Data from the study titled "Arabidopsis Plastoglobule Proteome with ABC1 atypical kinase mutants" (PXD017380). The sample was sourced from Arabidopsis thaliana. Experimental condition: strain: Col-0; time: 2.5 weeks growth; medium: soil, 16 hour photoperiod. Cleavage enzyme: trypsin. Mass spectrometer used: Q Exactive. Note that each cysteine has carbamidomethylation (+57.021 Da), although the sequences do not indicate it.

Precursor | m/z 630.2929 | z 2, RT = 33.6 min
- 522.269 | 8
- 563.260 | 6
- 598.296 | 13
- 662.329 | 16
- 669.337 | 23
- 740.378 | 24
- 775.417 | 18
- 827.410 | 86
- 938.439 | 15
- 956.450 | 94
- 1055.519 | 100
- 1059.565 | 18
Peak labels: 522.269 [y4+], 669.337 [y5+ +F], 740.378 [y6+ +A], 827.410 [y7+ +S], 956.450 [y8+ +E], 1055.519 [y9+ +V], 938.439 [y8-H2O+], 598.296 [p-CH4SO++]
Candidate sequences:
1) GM[Oxidation]VESAFEFAR (confident, 99%)
Matched intensity: 86%; Cleavages seen: 6 of 10